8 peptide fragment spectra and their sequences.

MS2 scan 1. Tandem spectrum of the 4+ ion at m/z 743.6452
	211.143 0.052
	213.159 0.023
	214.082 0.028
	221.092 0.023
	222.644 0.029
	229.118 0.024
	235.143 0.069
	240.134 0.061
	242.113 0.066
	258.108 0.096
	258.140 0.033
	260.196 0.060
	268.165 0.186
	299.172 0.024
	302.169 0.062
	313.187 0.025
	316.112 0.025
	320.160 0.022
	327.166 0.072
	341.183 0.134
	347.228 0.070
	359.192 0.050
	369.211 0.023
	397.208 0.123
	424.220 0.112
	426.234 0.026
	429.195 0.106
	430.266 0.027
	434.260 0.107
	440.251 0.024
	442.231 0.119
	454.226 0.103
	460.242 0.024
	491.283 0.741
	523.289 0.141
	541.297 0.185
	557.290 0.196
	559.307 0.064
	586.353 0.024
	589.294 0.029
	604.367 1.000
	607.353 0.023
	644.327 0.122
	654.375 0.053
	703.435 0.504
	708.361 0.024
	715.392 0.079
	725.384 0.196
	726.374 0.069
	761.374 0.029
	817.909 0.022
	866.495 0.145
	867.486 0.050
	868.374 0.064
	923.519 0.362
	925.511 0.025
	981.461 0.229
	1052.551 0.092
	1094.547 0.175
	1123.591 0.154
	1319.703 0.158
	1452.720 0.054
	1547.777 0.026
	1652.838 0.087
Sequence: SLTGTVIDSGDGVTHVIPVAEGYVIGSSIK 99%
Matched peaks:
604.37,y6
491.28,y5
703.44,y7
923.52,y9
268.17,PVA internal
541.30,b6-H2O
1319.70,y13
1123.59,y11
866.50,y8
341.18,b4-H2O
397.21,PVAE internal
442.23,b5-H2O
434.26,y4
454.23,PVAEG internal
258.11,AEG internal
1052.55,y10
1652.84,b17
347.23,y3
559.31,b6
302.17,b3
260.20,y2
654.38,b7-H2O
211.14,IP internal
359.19,b4
761.37,b16-H2O^2
586.35,y6-H2O
460.24,b5
229.12,ID internal
213.16,VI internal
221.09,GY internal
320.16,GYV internal
817.91,b17-H2O^2

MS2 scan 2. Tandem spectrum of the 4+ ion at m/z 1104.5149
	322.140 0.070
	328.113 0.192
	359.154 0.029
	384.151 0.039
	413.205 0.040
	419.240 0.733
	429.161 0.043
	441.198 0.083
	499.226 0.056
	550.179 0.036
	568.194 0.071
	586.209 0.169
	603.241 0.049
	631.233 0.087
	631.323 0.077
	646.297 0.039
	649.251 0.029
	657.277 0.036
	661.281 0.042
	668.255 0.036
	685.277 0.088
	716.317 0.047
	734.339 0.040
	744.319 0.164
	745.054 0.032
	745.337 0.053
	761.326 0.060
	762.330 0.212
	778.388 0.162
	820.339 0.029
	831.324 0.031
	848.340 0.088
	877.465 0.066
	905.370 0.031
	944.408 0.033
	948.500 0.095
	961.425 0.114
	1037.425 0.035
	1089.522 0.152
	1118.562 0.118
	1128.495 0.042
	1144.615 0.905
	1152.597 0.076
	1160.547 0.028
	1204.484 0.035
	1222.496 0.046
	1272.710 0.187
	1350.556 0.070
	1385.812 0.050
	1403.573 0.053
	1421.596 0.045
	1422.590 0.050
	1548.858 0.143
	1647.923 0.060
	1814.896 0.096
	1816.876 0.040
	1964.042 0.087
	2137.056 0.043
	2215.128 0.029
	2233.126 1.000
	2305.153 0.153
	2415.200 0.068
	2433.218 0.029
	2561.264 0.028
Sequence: GYTPDDLPTWNFDGSSTEQAPGDNSDVYLKPVAVFPDPFR 90%
Matched peaks:
2233.13,y20
1144.62,y10
419.24,y3
762.33,b7
328.11,PDD internal
1272.71,y11
586.21,PGDNSD internal
744.32,b7-H2O
778.39,y6
1548.86,y13
948.50,y8
631.23,b6-H2O
1964.04,y17
441.20,PDDL internal
631.32,y5
1152.60,y21^2
322.14,b3
2415.20,y22-NH3
877.47,y7
1647.92,y14
761.33,PTWNFD internal
499.23,PTWN internal
429.16,TPDD internal
1128.50,b10-H2O
734.34,a7
384.15,PGDN internal
646.30,PTWNF internal
745.05,y20^3
649.25,b6
359.15,TEQ internal
2215.13,y20-H2O
2561.26,y23

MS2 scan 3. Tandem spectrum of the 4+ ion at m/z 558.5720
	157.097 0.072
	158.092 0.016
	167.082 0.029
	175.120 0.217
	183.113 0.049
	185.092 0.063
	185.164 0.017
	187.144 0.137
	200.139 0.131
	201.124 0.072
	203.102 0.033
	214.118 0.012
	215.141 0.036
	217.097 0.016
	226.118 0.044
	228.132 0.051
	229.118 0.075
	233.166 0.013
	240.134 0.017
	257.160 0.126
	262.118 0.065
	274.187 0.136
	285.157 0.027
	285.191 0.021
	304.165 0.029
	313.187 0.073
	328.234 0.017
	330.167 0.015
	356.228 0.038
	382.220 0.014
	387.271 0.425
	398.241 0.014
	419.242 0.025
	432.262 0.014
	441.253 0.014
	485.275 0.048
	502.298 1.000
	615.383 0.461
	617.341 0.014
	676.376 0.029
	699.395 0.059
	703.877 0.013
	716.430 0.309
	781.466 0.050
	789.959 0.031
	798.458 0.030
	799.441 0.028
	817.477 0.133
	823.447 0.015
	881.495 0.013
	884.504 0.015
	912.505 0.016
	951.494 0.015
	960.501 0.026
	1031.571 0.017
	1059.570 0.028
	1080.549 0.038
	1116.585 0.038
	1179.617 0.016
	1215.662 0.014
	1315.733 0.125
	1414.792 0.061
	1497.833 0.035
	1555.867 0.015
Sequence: AKGVFNPQRLFGVTTLDIVR 99%
Matched peaks:
502.30,y4
615.38,y5
387.27,y3
716.43,y6
175.12,y1
187.14,TL-CO internal
274.19,y2
817.48,y7
200.14,b2
257.16,b3
1315.73,b12
229.12,LD internal
201.12,VT internal
157.10,GV internal
262.12,FN internal
185.09,TT-H2O internal
1414.79,b13
699.40,PQRLFG internal
183.11,b2-NH3
485.28,y4-NH3
226.12,PQ internal
356.23,b4
215.14,TL internal
1497.83,b14-H2O
203.10,TT internal
304.17,GVF internal
285.19,KGV internal
328.23,a4
240.13,b3-NH3
158.09,y1-NH3
330.17,TLD internal
617.34,b6
432.26,KGVF internal
382.22,PQR internal

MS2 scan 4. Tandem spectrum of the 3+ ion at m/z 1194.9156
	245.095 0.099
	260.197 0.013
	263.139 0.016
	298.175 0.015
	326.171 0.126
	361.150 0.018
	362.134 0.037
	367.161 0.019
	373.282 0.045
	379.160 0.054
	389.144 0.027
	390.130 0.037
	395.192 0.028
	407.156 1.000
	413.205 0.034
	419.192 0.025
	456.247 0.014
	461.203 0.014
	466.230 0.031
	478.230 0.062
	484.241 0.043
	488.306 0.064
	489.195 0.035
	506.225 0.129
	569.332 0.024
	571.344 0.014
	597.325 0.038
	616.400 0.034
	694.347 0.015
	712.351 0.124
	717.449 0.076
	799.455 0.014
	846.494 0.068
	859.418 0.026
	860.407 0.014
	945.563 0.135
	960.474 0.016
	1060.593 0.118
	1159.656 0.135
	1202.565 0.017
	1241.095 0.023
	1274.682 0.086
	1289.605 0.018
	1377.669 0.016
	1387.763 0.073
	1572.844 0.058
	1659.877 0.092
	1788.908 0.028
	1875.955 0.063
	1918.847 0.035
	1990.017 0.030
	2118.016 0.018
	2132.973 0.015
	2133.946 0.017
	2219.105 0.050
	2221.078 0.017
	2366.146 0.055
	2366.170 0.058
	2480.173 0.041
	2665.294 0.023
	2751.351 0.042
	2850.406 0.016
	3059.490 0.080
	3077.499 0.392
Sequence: DQYVPEVSALDFTQNSESGQLDVDVETKDLLK 99%
Matched peaks:
407.16,b3
3077.50,y28
945.56,y8
1159.66,y10
506.23,b4
326.17,VPE internal
1060.59,y9
1659.88,y15
1274.68,y11
3059.49,y28-H2O
717.45,y6
1387.76,y12
846.49,y7
488.31,y4
1875.96,y17
478.23,a4
1572.84,y14
2366.17,y21
379.16,a3
2219.11,y20
373.28,y3
484.24,PEVSA internal
597.33,PEVSAL internal
390.13,b3-NH3
489.20,b4-NH3
616.40,y5
413.21,PEVS internal
1990.02,y18
1788.91,y16
389.14,b3-H2O
1241.10,y22^2
2665.29,y24
263.14,YV internal
456.25,QLDV internal
260.20,y2

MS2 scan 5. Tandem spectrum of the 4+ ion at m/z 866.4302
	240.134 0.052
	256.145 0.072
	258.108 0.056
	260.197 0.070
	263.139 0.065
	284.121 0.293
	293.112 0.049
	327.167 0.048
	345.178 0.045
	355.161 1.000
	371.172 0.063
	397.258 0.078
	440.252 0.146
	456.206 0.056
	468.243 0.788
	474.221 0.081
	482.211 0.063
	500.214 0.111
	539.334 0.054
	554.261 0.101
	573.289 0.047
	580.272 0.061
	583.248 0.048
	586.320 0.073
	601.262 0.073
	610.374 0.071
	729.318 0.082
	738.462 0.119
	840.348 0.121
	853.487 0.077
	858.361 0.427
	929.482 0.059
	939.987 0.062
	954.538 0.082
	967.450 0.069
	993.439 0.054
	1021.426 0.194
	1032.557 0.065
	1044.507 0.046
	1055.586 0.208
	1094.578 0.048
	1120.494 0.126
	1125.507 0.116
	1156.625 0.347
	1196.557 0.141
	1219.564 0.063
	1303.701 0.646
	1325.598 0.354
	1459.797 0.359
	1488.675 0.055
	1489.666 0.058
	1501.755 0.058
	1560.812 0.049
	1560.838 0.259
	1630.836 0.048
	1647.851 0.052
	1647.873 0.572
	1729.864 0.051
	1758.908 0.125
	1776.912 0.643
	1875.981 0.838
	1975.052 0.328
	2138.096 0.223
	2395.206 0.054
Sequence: DPAAIPWSETGAEYVVESTGVFTTTDKAAAHLK 98%
Matched peaks:
355.16,b4
1875.98,y18
468.24,b5
1303.70,y12
1776.91,y17
1647.87,y16
1459.80,y14
1325.60,b13
1156.63,y11
1975.05,y19
284.12,b3
1560.84,y15
2138.10,y20
1055.59,y10
440.25,a5
1196.56,b12
1758.91,y17-H2O
738.46,y7
1125.51,b11
500.21,PWSE internal
954.54,y9
397.26,y3
853.49,y8
601.26,PWSET internal
610.37,y6
260.20,y2
967.45,b9
263.14,YV internal
371.17,PWS internal
929.48,y18-H2O^2
1489.67,b14 M+1
258.11,GAE internal
1488.68,b14
2395.21,y23
539.33,y5
240.13,PAA internal
293.11,EY internal
327.17,a4
1630.84,y16-NH3
345.18,TDK internal

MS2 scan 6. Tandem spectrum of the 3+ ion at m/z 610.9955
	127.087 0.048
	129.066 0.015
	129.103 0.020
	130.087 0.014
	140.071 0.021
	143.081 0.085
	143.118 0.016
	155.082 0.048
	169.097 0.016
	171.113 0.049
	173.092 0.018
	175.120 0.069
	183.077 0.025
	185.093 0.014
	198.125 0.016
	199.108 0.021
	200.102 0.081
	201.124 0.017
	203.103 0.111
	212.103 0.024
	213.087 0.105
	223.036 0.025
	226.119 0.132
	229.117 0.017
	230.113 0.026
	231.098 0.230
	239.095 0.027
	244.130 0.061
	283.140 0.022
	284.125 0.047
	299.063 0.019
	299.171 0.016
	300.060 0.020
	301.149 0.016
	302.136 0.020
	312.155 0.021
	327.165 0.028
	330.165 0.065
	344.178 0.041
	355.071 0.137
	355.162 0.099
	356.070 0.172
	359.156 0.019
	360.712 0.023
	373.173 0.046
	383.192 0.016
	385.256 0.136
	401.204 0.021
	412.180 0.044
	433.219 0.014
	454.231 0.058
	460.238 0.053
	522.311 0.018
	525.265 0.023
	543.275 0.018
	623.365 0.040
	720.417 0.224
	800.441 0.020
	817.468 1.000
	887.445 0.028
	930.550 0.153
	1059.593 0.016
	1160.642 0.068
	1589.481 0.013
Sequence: AATEVAQTELPPTHPIR 99%
Matched peaks:
817.47,y7
231.10,TE internal
720.42,y6
930.55,y8
385.26,y3
226.12,b3-H2O
203.10,TE-CO internal
213.09,TE-H2O internal
355.16,b4-H2O
143.08,b2
200.10,AQ internal
175.12,y1
1160.64,y10
330.17,TEV internal
244.13,b3
454.23,b5-H2O
171.11,VA internal
155.08,AT-H2O internal
284.13,ATE-H2O internal
373.17,b4
623.37,y5
230.11,QT internal
212.10,QT-H2O internal
525.27,b6-H2O
360.71,y6^2
283.14,AQT-H2O internal
199.11,PT internal
312.16,TEV-H2O internal
401.20,ATEV internal
800.44,y7-NH3
302.14,ATE internal
359.16,QTE internal
543.28,b6
173.09,AT internal
522.31,y4
201.12,EV-CO internal
229.12,EV internal
143.12,VA-CO internal
1059.59,y9
299.17,VAQ internal
301.15,AQT internal
433.22,PPTH internal

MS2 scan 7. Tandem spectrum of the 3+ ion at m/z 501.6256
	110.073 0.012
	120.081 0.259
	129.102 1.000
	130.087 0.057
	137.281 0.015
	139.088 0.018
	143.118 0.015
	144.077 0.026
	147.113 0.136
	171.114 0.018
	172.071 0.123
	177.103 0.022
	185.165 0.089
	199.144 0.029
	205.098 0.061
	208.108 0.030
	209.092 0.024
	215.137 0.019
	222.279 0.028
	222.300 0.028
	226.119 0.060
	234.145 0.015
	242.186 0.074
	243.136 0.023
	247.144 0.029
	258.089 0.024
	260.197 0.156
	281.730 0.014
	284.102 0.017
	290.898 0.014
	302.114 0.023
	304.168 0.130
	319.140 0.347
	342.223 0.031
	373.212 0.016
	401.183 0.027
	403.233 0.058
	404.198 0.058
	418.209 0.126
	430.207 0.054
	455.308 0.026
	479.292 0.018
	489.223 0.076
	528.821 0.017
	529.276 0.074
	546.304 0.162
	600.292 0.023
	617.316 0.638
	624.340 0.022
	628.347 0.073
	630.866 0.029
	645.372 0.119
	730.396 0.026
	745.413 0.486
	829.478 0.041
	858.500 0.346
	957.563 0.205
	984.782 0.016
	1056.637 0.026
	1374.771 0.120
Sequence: KNGFVVIKGRPC(+57.02)K 99%
Matched peaks:
129.10,y1-H2O
617.32,y5
745.41,y6
319.14,NGF internal
858.50,y7
120.08,imm. F
957.56,y8
546.30,b5
147.11,y1
304.17,GFV internal
418.21,NGFV internal
172.07,NG internal
1374.77,y12
645.37,b6
529.28,b5-NH3
242.19,IK internal
628.35,b6-NH3
205.10,GF internal
226.12,b2-NH3
404.20,y3
403.23,GFVV internal
130.09,y1-NH3
430.21,b4-NH3
342.22,KGR internal
247.14,FV internal
630.87,y11^2
199.14,VV internal
144.08,NG-CO internal
1056.64,y9
455.31,IKGR internal
258.09,PC(+57.02) internal
600.29,y5-NH3
177.10,GF-CO internal
479.29,y8^2
528.82,y9^2
373.21,y6^2

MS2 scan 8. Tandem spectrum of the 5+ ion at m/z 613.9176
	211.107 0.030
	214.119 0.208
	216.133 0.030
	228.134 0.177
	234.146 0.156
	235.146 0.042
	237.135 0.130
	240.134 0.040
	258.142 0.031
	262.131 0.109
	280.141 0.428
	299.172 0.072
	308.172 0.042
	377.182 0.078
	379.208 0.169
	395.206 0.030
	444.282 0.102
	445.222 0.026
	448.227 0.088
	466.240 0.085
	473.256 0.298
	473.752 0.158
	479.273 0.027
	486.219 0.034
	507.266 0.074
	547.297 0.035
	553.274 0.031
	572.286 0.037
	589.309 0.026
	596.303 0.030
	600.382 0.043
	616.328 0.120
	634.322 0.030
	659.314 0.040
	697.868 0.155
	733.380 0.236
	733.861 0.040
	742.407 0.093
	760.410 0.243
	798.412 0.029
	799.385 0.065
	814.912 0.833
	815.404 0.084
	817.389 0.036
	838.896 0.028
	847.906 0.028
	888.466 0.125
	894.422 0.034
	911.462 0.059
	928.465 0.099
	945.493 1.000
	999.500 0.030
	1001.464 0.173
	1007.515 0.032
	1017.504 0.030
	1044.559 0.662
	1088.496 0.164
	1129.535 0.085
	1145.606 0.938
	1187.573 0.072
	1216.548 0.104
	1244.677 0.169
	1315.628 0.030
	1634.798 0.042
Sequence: NLAAHVSPAFRVEEGDQVTVGQC(+57.02)RPLSK 90%
Matched peaks:
945.49,y8
1145.61,y10
1044.56,y9
280.14,AAH internal
473.26,y8^2
760.41,y6
228.13,b2
379.21,AAHV internal
1244.68,y11
234.15,y2
237.14,HV internal
888.47,y7
444.28,y4
928.47,y8-NH3
742.41,y6-H2O
507.27,b5
299.17,b3
600.38,y5
308.17,AHV internal
240.13,TVG-H2O internal
258.14,TVG internal
395.21,AHVS internal
216.13,y2-H2O
211.11,b2-NH3
838.90,b16-NH3^2
479.27,a5
589.31,b6-NH3

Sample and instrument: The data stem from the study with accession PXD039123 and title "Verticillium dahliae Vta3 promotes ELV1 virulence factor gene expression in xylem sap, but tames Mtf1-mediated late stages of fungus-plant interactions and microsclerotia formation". The origin of the sample is Verticillium dahliae JR2. Mycelium grown 5 days in potato dextrose medium; protein extraction, GFP-Trap agarose pull-down, chloroform-methanol extraction, trypsin digest with RapiGest, StageTip cleanup; nanoLC-MS/MS on Q Exactive HF (HCD), MaxQuant/Perseus label-free analysis. The enzyme used for digestion was trypsin. The instrument in this experiment was Q Exactive HF. Multiply charged fragments may be listed at their singly charged m/z, since the data were charge-deconvoluted.